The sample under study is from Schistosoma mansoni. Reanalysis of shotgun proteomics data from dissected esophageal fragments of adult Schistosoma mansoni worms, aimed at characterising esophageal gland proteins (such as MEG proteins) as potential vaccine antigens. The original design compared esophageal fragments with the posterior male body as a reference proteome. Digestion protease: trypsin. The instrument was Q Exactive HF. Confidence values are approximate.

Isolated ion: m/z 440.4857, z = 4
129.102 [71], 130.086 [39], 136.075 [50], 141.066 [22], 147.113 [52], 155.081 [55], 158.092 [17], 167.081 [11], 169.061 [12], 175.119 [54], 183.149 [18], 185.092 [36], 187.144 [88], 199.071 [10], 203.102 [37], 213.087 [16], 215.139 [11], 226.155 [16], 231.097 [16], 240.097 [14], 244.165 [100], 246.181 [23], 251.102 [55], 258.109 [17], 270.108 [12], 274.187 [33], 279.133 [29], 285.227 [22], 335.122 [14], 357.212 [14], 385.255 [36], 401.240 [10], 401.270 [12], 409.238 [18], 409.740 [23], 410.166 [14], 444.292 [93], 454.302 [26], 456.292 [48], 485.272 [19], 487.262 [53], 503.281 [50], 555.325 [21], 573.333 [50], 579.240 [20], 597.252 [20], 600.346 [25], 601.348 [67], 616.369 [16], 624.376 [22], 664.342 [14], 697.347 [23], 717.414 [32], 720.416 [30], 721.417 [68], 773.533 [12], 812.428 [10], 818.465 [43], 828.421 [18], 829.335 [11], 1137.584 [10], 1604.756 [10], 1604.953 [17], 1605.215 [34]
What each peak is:
- y1 +K, 147.113
- y2 +V, 246.181
- y4 +EQ, 503.281
- y5 +I, 616.369
- y6 +T, 717.414
- b2 +TE, 231.097
- y1-H2O, 129.102
- y1-NH3, 130.086
- y3-NH3, 357.212
- y4-H2O, 485.272
- b2-H2O, 213.087
- b7-H2O, 812.428
- a2, 203.102
Peptide candidates:
* TEDSLRKPDTIEQVK (prob. 0.90)
Modifications: none
Mass error: -1.3 ppm
Share of listed intensity explained: 20%
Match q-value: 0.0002
Protein: Ovule protein (G4V6T7)
Protein positions: 17-31
Organism: Schistosoma mansoni
Observed mass: 1757.914 Da
Order not fixed by the main ion series: T1-E2, D3-D9, E12-Q13